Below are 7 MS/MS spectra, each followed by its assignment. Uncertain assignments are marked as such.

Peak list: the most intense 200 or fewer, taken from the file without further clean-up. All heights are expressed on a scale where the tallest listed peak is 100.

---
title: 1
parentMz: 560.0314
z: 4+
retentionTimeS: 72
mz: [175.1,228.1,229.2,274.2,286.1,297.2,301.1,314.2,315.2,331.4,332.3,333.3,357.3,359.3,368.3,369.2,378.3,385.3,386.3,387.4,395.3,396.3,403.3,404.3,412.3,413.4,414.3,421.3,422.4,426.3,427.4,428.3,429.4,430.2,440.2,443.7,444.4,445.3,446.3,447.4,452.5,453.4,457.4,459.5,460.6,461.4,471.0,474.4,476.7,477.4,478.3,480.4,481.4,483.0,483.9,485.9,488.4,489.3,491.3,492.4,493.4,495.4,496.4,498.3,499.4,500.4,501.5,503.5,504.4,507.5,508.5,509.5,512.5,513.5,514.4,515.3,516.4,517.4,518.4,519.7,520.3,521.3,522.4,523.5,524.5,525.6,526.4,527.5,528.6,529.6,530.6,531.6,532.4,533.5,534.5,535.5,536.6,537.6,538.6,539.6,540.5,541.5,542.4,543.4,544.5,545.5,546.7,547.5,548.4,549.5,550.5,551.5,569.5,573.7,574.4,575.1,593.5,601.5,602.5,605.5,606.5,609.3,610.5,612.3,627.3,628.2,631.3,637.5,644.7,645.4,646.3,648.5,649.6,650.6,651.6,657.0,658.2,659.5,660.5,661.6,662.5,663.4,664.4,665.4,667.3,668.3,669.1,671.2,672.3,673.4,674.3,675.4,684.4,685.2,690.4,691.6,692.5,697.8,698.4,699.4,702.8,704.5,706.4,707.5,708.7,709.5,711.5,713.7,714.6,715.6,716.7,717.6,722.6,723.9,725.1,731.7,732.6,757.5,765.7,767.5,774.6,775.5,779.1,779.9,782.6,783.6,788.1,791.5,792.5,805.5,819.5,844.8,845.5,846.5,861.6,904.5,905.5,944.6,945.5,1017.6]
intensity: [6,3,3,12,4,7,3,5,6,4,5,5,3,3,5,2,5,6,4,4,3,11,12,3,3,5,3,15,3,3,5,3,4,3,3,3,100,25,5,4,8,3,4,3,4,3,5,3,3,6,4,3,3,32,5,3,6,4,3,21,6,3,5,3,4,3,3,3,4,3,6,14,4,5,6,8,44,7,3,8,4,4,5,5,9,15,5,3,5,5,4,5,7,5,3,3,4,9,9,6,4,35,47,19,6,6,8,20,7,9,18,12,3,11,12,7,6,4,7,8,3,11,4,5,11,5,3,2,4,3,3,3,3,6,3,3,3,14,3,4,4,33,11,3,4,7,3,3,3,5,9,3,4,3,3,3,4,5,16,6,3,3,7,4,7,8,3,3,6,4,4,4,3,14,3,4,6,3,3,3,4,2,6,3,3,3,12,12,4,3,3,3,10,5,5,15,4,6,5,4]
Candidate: no peptide assigned

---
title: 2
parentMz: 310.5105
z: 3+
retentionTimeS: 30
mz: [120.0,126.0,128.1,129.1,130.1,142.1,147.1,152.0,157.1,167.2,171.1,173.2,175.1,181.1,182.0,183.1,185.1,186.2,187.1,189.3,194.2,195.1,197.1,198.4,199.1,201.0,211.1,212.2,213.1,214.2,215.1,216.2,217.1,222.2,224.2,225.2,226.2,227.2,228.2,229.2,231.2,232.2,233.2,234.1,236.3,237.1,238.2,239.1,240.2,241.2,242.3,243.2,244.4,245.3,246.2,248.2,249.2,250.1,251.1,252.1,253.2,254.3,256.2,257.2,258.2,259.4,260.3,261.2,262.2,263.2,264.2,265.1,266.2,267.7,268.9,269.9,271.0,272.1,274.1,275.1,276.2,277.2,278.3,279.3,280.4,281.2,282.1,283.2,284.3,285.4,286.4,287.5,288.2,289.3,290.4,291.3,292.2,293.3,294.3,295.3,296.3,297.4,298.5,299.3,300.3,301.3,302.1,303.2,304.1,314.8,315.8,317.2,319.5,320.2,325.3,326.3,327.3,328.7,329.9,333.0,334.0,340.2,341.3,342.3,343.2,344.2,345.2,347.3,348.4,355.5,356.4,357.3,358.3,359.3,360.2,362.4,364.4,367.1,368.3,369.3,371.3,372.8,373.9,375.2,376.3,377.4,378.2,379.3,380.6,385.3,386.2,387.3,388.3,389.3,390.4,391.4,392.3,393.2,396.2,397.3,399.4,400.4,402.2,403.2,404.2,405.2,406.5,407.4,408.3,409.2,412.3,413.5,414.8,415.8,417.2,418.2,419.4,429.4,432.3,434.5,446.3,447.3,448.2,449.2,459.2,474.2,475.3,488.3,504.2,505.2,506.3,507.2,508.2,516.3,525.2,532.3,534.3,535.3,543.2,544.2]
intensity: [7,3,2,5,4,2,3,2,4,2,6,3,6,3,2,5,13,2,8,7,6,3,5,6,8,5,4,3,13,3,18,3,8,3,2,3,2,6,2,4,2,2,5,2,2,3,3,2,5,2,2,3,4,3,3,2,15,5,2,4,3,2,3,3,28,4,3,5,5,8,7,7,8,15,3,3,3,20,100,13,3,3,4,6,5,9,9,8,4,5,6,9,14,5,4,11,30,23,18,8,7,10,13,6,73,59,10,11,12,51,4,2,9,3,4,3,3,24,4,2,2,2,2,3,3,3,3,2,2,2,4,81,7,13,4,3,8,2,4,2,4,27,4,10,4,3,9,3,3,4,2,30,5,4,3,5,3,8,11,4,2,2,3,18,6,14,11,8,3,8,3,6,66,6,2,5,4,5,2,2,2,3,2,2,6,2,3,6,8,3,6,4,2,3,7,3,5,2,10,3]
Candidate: unassigned

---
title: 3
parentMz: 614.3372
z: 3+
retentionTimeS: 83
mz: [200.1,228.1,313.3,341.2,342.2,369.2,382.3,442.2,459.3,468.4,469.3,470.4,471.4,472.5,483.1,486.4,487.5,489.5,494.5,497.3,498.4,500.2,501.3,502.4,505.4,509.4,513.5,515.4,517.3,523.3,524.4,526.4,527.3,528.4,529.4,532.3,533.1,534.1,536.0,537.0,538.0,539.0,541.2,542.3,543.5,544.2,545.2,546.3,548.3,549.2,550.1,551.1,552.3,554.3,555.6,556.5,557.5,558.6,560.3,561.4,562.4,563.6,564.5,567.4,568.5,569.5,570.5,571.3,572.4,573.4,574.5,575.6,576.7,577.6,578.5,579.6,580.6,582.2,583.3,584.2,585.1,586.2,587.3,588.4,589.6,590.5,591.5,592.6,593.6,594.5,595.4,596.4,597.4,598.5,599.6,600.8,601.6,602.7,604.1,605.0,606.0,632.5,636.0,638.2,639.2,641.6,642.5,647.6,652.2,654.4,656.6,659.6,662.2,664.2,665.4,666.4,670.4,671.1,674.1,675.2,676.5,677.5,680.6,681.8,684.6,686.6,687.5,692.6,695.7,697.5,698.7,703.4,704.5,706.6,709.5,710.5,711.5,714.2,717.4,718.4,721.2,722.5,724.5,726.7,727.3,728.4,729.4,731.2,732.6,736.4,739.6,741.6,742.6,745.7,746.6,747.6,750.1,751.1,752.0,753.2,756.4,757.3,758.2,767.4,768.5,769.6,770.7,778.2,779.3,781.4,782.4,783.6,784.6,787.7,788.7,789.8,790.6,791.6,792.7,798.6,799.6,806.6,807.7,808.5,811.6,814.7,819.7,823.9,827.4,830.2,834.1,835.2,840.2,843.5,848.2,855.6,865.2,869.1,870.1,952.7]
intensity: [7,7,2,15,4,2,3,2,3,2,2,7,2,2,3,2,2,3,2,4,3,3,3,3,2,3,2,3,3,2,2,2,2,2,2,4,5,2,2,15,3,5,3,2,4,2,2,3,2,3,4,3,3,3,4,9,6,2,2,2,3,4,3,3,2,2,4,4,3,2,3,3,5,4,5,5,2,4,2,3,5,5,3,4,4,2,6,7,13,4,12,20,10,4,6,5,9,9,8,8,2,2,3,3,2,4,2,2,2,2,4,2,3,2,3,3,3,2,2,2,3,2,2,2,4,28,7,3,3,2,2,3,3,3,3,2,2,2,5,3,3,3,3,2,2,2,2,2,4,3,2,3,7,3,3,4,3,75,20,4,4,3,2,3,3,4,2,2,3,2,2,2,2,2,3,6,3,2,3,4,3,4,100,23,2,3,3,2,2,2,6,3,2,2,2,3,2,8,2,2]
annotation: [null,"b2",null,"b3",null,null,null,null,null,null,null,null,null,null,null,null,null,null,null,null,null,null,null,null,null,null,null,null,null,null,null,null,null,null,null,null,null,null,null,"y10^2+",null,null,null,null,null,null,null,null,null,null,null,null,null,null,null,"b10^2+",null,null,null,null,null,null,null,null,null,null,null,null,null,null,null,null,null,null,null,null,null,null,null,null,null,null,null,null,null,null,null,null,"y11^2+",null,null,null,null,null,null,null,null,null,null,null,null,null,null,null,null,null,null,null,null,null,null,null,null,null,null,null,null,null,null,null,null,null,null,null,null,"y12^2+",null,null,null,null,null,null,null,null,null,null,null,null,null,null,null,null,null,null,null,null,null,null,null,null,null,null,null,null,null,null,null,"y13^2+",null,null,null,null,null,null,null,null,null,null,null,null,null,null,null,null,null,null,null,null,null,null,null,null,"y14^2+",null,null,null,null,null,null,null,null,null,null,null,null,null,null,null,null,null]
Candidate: NLIEWLPGSTIWAGKR
Estimated confidence: likely, 80%

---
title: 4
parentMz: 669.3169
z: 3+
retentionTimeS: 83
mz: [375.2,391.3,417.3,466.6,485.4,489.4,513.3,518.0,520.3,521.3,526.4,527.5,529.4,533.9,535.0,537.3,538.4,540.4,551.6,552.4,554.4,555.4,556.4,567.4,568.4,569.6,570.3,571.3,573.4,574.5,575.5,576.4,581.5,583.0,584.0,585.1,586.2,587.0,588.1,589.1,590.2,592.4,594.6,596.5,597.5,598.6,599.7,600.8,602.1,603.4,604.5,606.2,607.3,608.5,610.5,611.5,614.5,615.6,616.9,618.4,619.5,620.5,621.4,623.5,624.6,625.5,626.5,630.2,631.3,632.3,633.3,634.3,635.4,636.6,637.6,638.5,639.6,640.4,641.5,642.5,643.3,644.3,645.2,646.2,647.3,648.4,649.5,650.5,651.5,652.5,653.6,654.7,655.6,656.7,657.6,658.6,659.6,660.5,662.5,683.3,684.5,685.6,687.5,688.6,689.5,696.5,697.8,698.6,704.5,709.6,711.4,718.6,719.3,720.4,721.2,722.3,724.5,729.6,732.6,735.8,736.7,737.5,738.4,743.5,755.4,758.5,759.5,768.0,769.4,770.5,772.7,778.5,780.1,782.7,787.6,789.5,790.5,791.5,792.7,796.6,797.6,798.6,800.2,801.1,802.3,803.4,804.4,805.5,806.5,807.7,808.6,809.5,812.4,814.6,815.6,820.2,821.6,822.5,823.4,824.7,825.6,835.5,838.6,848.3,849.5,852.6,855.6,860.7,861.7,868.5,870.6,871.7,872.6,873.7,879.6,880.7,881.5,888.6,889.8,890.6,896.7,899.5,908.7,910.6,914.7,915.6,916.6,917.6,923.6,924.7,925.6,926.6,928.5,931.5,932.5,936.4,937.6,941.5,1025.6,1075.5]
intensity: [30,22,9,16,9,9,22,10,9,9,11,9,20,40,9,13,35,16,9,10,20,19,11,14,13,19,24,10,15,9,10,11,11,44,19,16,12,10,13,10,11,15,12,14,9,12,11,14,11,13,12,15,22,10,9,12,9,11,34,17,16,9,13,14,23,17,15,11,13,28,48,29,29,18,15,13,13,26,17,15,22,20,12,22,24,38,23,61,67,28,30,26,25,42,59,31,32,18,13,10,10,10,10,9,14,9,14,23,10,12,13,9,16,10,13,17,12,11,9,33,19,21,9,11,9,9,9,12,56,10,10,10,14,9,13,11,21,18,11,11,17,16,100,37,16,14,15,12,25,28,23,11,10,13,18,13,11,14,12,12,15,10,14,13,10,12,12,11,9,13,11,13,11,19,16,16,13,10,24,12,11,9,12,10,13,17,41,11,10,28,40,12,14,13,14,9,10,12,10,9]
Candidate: unknown

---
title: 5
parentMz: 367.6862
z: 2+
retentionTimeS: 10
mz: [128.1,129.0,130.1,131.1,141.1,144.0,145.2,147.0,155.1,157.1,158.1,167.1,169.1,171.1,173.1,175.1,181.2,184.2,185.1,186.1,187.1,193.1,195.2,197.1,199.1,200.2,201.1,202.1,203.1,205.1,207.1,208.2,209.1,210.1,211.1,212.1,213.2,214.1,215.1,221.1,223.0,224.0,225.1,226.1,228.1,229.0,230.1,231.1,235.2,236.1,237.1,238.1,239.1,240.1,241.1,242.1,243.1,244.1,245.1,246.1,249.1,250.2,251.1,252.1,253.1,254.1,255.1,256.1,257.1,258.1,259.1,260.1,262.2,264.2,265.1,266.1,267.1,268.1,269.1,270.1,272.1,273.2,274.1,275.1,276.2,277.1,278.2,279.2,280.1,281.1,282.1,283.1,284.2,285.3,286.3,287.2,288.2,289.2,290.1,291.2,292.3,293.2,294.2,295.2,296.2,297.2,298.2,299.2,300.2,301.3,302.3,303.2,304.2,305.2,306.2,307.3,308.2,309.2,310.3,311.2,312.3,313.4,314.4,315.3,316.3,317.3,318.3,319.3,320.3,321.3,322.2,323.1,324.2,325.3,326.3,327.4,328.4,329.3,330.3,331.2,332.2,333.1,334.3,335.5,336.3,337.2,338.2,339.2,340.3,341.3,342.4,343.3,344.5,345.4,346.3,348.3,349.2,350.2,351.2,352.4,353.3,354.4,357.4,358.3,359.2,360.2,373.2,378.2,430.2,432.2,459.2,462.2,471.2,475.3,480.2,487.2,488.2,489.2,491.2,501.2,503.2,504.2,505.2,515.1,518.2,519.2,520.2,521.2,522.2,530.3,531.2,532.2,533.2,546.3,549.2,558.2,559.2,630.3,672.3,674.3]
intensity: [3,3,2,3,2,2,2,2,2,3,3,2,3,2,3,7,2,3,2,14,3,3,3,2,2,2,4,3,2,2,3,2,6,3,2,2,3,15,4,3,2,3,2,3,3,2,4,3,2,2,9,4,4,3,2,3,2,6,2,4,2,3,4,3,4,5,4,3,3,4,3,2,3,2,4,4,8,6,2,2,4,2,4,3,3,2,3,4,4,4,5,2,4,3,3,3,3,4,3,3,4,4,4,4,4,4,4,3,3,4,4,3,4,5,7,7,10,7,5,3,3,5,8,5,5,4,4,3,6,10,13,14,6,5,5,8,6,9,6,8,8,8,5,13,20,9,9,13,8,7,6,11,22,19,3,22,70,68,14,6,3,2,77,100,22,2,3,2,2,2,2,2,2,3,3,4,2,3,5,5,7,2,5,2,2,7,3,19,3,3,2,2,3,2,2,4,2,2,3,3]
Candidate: unidentified

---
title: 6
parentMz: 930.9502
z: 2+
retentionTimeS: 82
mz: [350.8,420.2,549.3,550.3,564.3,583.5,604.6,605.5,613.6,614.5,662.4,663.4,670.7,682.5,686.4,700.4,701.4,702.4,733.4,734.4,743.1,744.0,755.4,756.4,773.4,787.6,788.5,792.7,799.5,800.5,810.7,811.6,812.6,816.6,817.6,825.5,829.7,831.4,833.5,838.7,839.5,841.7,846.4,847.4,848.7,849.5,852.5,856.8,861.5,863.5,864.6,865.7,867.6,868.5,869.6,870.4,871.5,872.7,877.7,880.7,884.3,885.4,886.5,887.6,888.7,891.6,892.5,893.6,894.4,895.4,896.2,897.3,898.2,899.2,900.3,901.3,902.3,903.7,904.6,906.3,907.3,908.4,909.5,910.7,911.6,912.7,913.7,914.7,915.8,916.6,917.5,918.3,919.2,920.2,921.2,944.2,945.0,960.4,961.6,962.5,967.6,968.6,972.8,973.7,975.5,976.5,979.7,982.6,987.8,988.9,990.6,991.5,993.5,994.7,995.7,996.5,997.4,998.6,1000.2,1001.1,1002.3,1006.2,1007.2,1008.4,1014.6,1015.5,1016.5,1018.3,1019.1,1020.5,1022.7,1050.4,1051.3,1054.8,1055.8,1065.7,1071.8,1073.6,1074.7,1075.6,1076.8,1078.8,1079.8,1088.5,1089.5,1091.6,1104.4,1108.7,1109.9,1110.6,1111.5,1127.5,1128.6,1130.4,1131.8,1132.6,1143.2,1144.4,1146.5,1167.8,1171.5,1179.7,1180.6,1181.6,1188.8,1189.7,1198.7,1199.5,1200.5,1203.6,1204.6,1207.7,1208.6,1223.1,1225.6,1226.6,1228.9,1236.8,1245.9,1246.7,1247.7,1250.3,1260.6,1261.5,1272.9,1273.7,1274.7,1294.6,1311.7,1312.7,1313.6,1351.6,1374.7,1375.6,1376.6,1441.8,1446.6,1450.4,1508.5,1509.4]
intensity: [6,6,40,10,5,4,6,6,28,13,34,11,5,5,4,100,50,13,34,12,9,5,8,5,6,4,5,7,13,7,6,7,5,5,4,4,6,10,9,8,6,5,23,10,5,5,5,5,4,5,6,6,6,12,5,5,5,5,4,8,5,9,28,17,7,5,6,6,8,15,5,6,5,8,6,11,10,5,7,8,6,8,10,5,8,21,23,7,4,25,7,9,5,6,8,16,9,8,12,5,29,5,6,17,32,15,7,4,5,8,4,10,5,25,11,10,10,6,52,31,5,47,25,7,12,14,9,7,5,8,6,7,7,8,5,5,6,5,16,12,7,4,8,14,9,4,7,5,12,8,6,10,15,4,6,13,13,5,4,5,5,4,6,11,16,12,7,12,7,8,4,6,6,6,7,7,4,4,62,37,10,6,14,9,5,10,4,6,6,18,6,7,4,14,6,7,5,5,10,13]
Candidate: unknown

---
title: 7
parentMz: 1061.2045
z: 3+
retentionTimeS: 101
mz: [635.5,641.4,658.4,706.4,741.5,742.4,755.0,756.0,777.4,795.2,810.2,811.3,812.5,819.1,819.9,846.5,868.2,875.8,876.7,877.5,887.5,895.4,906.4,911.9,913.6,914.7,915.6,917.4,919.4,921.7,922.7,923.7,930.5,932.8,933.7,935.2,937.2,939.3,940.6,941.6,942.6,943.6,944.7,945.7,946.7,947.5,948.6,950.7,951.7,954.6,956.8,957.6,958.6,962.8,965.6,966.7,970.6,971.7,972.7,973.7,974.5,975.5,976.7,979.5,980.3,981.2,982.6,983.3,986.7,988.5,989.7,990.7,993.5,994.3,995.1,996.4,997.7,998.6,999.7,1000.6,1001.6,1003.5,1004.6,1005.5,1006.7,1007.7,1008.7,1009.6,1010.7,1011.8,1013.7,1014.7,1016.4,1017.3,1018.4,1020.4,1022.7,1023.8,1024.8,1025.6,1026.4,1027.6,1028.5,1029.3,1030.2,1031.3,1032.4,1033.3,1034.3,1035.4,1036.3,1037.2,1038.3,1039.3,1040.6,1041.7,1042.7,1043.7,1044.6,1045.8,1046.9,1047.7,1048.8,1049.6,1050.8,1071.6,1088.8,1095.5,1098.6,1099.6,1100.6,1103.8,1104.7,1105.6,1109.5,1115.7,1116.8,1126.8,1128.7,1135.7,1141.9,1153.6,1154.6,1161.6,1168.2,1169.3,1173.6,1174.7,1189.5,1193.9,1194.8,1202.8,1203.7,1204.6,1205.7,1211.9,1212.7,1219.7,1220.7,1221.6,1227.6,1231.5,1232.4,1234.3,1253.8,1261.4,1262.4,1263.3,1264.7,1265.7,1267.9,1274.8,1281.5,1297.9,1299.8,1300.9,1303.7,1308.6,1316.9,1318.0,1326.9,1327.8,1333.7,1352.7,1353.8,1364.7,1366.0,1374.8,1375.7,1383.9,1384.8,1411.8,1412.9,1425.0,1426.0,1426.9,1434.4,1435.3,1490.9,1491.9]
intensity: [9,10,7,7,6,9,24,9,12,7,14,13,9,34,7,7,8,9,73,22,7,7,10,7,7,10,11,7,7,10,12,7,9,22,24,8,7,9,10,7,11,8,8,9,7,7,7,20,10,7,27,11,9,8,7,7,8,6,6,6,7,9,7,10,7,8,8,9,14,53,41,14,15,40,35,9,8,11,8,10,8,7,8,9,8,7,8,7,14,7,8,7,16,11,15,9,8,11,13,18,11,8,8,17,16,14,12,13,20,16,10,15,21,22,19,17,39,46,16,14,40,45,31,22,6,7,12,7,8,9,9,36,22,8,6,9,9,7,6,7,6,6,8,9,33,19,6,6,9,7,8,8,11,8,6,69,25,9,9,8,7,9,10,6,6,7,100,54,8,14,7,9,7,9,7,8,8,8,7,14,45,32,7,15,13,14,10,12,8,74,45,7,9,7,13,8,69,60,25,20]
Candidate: not identified

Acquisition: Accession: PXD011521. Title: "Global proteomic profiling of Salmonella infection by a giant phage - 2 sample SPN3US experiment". Digestion enzyme: trypsin. The instrument used was LTQ Orbitrap Velos. MS2 resolution: low (0.5 m/z tolerance).